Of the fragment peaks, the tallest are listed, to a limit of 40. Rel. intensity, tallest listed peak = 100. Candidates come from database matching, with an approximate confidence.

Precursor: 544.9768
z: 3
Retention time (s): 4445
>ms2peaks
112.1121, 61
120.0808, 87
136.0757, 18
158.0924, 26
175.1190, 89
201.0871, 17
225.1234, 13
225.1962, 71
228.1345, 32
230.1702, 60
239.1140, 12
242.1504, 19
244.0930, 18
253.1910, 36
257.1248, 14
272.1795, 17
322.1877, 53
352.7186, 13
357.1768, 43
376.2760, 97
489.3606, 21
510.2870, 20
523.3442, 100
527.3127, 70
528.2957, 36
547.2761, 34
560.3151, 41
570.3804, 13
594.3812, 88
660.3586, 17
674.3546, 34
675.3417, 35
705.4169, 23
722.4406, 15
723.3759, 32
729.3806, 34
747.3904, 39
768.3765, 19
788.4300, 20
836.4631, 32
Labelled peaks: 376.2760 y1, 523.3442 y2, 594.3812 y3, 722.4406 y4, 228.1345 b2, 357.1768 b3, 705.4169 y4-NH3, 120.0808 F immonium, 230.1702 whole tag
ID: INELQAELQAFK(+229.16) [0.99]
PTMs: a TMT 6/10/11-plex tag on K12
Elemental formula: C71[13C]4H122N17[15N]O22
Mass error: +0.0 ppm
Matched intensity: 36%
Backbone bonds with an ion: 6 of 11
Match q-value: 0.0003
Protein: Protein diaphanous homolog 3 (DIAPH3, Q9NSV4)
Protein's organism: Homo sapiens

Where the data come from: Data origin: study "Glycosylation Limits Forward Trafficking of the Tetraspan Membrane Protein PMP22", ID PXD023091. Species of origin: Homo sapiens. The proteins underwent trypsin digestion. The technique used to fragment the peptides was HCD.